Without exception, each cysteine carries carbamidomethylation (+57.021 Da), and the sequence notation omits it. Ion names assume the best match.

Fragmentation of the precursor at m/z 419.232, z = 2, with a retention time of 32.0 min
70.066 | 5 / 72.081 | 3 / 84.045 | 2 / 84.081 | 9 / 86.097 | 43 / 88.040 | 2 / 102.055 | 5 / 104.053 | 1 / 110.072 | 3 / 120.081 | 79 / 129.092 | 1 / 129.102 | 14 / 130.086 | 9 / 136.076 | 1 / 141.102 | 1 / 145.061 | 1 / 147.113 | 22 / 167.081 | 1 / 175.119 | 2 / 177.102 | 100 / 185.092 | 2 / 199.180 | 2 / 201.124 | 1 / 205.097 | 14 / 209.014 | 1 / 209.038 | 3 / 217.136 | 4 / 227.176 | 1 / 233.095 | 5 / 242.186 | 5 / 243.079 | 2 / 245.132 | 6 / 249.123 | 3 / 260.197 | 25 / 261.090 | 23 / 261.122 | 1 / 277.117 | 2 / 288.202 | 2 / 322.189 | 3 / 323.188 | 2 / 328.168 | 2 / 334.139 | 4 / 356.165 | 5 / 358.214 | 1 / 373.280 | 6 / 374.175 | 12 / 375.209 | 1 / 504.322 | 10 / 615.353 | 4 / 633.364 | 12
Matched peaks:
- 147.113: y1
- 260.197: y2
- 373.280: y3
- 504.322: y4
- 633.364: y5
- 205.097: b2
- 334.139: b3
- 129.102: y1-H2O
- 130.086: y1-NH3
- 242.186: y2-H2O
- 615.353: y5-H2O
- 177.102: a2
- 199.180: int(IL-CO)
- 217.136: int(MI-CO)
- 227.176: int(IL)
- 233.095: int(EM-CO)
- 243.079: int(EM-H2O)
- 245.132: int(MI)
- 249.123: int(FE-CO)
- 261.090: int(EM)
- 277.117: int(FE)
- 356.165: int(EMI-H2O)
- 358.214: int(MIL)
- 374.175: int(EMI)
- 84.045: imm(E-H2O)
- 84.081: imm(K-NH3)
- 86.097: imm(L/I)
- 102.055: imm(E)
- 104.053: imm(M)
- 120.081: imm(F)
Best match: GFEMILK
Reliability: 99%
Modifications: none; Calculated mass: 836.4466 Da; Backbone bonds with an ion: 5 of 6; Measured neutral mass: 836.449 Da

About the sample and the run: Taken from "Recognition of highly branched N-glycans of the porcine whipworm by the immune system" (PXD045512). Sample: Trichuris suis. The protein sample was treated with trypsin for digestion. Which instrument? Q Exactive.